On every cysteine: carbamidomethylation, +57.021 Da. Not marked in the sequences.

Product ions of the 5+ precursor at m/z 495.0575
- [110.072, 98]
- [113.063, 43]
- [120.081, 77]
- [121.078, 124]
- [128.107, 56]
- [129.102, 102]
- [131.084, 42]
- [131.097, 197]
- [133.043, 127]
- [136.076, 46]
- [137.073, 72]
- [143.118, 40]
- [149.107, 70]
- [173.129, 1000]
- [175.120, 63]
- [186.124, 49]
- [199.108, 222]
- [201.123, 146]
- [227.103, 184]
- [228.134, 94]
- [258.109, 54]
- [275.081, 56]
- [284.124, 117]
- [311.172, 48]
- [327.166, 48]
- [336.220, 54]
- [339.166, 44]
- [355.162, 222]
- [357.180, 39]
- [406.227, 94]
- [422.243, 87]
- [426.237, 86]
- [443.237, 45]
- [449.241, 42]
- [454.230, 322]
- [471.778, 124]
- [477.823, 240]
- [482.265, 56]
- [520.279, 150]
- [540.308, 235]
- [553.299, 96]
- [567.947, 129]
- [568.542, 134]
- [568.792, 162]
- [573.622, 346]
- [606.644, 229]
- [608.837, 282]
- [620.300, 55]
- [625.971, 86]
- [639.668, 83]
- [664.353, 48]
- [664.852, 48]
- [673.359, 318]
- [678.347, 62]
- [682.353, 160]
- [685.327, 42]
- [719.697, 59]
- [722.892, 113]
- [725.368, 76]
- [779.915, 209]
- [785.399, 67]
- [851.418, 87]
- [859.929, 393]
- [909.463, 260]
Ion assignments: y1 +R = 175.120 | y6²⁺ = 336.220 | y8²⁺ +GD = 422.243 | y9²⁺ +V = 471.778 | y10²⁺ +H = 540.308 | y11²⁺ +H = 608.837 | y11³⁺ = 406.227 | y12²⁺ +E = 673.359 | y12³⁺ = 449.241 | y13²⁺ +V = 722.892 | y13³⁺ = 482.265 | y14²⁺ +N = 779.915 | y14³⁺ = 520.279 | y15²⁺ +C = 859.929 | y15³⁺ = 573.622 | y16²⁺ +V = 909.463 | y16³⁺ = 606.644 | y17³⁺ +V = 639.668 | y19³⁺ +GA = 682.353 | y20³⁺ +E = 725.368 | b2 +SI = 201.123 | y12-H2O²⁺ = 664.353 | y15-NH3²⁺ = 851.418 | a2 = 173.129 | int. PE-CO = 199.108 | int. PE = 227.103 | int. GAV = 228.134 | int. EGA = 258.109 | int. CN = 275.081 | int. PEG = 284.124 | int. PEGA = 355.162 | int. EGAV = 357.180 | int. PEGAV = 454.230 | int. PEGAVV = 553.299 | immonium H = 110.072 | immonium C(cam) = 133.043 | y12-H2O²⁺ iso1 = 664.852
Leading candidate: SIPEGAVVCNVEHHVGDRGVLAR
Estimated confidence: very strong
Could also be: none close
Modifications: only the fixed ones
Mass error: +0.5 ppm
Intensity explained: 74%
Backbone bonds with an ion: 15 of 22
Protein's organism: Arabidopsis thaliana
Measured neutral mass: 2470.251 Da
Order taken from the database: S1-I2, G5-A6, G16-D17, R18-A22

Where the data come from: The sample was sourced from Arabidopsis thaliana. Experimental condition: material: aerial parts; treatment: wind 4 m/s for 5 min; genotype: MKK1-TurboID transgenic. Spectra were acquired on Orbitrap Fusion Lumos.